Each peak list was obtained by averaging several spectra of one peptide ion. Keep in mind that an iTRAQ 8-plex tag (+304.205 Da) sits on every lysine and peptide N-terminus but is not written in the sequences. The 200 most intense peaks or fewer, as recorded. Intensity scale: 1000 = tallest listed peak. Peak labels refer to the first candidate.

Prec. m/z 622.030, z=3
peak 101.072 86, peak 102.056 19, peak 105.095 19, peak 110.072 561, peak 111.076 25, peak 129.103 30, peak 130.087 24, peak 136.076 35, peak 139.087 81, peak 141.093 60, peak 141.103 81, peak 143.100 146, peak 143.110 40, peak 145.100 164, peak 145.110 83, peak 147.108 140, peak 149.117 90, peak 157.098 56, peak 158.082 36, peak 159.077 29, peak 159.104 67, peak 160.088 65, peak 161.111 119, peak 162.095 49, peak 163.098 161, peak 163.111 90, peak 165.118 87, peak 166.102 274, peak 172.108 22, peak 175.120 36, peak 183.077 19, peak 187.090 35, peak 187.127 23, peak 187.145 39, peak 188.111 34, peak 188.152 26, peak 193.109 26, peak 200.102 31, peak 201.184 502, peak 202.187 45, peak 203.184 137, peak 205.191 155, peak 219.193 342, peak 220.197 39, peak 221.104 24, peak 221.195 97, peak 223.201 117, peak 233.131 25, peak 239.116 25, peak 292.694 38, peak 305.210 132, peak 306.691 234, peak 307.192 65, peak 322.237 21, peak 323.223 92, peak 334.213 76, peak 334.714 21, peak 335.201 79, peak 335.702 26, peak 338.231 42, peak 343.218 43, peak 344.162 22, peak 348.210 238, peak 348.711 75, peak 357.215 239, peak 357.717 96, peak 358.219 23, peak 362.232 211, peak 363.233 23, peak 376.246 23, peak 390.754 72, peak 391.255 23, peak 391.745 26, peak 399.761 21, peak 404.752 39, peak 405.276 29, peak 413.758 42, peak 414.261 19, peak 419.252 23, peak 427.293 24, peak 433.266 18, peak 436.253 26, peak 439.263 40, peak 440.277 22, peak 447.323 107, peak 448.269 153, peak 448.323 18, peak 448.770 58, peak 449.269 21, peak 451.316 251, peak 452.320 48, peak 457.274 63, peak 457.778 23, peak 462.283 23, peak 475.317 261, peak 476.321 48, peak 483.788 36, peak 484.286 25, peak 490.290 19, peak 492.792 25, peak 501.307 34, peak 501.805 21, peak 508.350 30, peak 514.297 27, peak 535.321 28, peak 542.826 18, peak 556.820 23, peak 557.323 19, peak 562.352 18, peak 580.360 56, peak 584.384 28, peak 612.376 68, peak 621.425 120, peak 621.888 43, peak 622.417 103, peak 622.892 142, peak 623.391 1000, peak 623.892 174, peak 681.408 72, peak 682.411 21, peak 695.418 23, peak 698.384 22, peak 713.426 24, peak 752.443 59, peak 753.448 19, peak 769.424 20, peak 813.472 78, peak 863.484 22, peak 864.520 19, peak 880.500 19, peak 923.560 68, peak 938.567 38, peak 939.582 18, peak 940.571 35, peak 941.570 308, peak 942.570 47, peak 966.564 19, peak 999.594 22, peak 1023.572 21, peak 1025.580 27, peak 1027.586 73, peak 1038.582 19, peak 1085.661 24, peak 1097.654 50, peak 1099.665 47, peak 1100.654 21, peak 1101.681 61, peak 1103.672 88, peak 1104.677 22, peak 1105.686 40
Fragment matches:
| m/z | ion |
|---|---|
| 451.316 | y1 |
| 580.360 | y2 |
| 681.408 | y3 |
| 752.443 | y4 |
| 880.500 | y5 |
| 1038.582 | y7 |
| 362.232 | b1 |
| 475.317 | b2 |
| 612.376 | b3 |
| 306.691 | b3²⁺ |
| 713.426 | b4 |
| 357.215 | b4²⁺ |
| 413.758 | b5²⁺ |
| 457.274 | b6²⁺ |
| 492.792 | b7²⁺ |
| 556.820 | b8²⁺ |
| 562.352 | y2-H2O |
| 863.484 | y5-NH3 |
| 695.418 | b4-H2O |
| 348.210 | b4-H2O²⁺ |
| 404.752 | b5-H2O²⁺ |
| 448.269 | b6-H2O²⁺ |
| 966.564 | b7-H2O |
| 483.788 | b7-H2O²⁺ |
| 698.384 | b11-H2O²⁺ |
| 447.323 | a2 |
| 584.384 | a3 |
| 101.072 | imm(Q) |
| 102.056 | imm(E) |
| 110.072 | imm(H) |
| 305.210 | cleaved tag |
| 111.076 | imm(H) isotope |
| 307.192 | b3²⁺ isotope |
| 348.711 | b4-H2O²⁺ isotope |
| 357.717 | b4²⁺ isotope |
| 358.219 | b4²⁺ 2nd isotope |
| 363.233 | b1 isotope |
| 414.261 | b5²⁺ isotope |
| 448.323 | a2 isotope |
| 448.770 | b6-H2O²⁺ isotope |
| 449.269 | b6-H2O²⁺ 2nd isotope |
| 452.320 | y1 isotope |
| 457.778 | b6²⁺ isotope |
| 476.321 | b2 isotope |
| 484.286 | b7-H2O²⁺ isotope |
| 557.323 | b8²⁺ isotope |
| 682.411 | y3 isotope |
| 753.448 | y4 isotope |
Peptide candidates: {"GIHTLSAQATEK": 0.99}
Explained intensity: 33% | Protein: Cysteine desulfurase (sufS, P77444) | Location: 57-68

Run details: Sample organism: Escherichia coli. The fragmentation method was HCD.